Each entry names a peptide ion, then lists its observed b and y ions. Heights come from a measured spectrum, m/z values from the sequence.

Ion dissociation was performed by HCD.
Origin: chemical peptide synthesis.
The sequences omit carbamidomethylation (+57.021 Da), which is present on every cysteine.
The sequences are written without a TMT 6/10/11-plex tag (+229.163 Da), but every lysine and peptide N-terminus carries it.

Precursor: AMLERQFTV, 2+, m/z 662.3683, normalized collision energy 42
118.0863 6 y1
219.1339 30 y2
301.2073 63 b1
366.2024 2 y3
415.7414 60 b5++
432.2478 88 b2
479.7707 13 b6++
545.3318 100 b3
553.3049 8 b7++
603.8287 10 b8++
650.3621 27 y5
674.3745 81 b4
779.4046 8 y6
830.4756 21 b5
892.4887 12 y7
1023.5292 22 y8

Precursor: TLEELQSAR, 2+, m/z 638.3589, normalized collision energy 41
175.1190 60 y1
246.1561 11 y2
331.2179 32 b1
333.1881 11 y3
444.3019 20 b2
461.2467 8 y4
573.3445 47 b3
574.3307 35 y5
702.3871 100 b4
703.3734 36 y6
815.4712 37 b5
943.5298 15 b6
945.5000 24 y8
1030.5618 8 b7

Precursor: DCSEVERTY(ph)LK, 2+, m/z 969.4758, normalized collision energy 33
345.1971 43 b1
376.2757 42 y1
489.3598 12 y2
495.2728 6 y5++
505.2278 9 b2
553.2609 1 b7++
592.2598 8 b3
603.7847 2 b8++
609.3282 8 y7++
673.8495 2 y8++
717.3656 7 y9++
721.3024 24 b4
725.2996 5 b9++
732.3895 8 y3
781.8416 7 b10++
797.3809 100 y10++
820.3708 12 b5
833.4371 16 y4
949.4135 21 b6
989.5383 16 y5
1105.5145 6 b7
1118.5808 3 y6
1217.6493 5 y7
1433.7239 1 y9
1449.5919 1 b9
1562.6759 2 b10
1593.7545 3 y10

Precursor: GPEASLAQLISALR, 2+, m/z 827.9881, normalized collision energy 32
175.1190 90 y1
287.1917 100 b1
288.2030 12 y2
359.2401 10 y3
384.2444 5 b2
446.2722 26 y4
513.2870 87 b3
559.3562 14 y5
584.3242 42 b4
671.3562 34 b5
684.8959 15 y13++
784.4402 42 b6
800.4988 19 y7
855.4774 41 b7
871.5359 37 y8
983.5359 56 b8
984.6201 23 y9
1071.6521 41 y10
1096.6200 45 b9
1142.6892 63 y11
1209.7041 38 b10
1271.7318 6 y12
1296.7361 14 b11
1367.7732 12 b12
1368.7845 69 y13
1480.8573 32 b13

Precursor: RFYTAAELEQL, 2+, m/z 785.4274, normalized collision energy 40
132.1019 11 y1
260.1605 5 y2
386.2713 12 b1
434.7476 23 b5++
470.2661 34 b6++
533.3397 3 b2
534.7874 100 b7++
591.3295 16 b8++
655.8508 12 b9++
696.4031 3 b3
797.4507 4 b4
868.4879 15 b5
939.5250 19 b6
1068.5675 58 b7
1181.6516 6 b8
1310.6942 8 b9

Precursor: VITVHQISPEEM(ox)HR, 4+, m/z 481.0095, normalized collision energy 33
156.5926 4 y2++
175.1190 22 y1
230.1103 8 y3++
294.6316 4 y4++
312.1779 21 y2
329.2386 13 b1
390.2525 35 b5++
407.6793 26 y6++
427.1998 7 y10+++
442.3227 18 b2
451.1953 10 y7++
454.2818 100 b6++
459.2133 14 y3
460.2226 4 y11+++
507.7373 1 y8++
510.8238 35 b7++
543.3704 38 b3
554.3398 58 b8++
588.2559 17 y4
642.4388 41 b4
667.3875 10 b10++
717.2985 6 y5
731.9088 3 b11++
779.4977 10 b5
814.3512 8 y6
901.3832 4 y7
907.5563 1 b6
1020.6403 1 b7

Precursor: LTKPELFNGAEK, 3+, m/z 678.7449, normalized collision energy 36
343.2543 33 b1
376.2757 52 y1
401.2836 48 b3++
444.3019 19 b2
505.3183 29 y2
514.3312 100 b5++
570.8733 52 b6++
576.3555 14 y3
633.3769 57 y4
644.4075 43 b7++
701.4290 38 b8++
729.9397 24 b9++
747.4199 52 y5
765.4583 14 b10++
795.9664 10 y10++
801.5599 14 b3
829.9796 14 b11++
846.4902 29 y11++
894.4882 43 y6
1007.5723 24 y7
1027.6552 10 b5
1136.6149 5 y8
1140.7393 5 b6
1233.6677 52 y9

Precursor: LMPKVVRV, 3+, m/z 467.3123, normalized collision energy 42
118.0863 2 y1
187.1315 3 y3++
274.1874 8 y2
343.2543 47 b1
373.2558 8 y3
415.2947 3 y5++
463.8211 19 y6++
464.8063 100 b4++
472.3242 5 y4
474.2948 46 b2
514.3406 41 b5++
529.3413 15 y7++
563.8748 22 b6++
926.6348 8 y6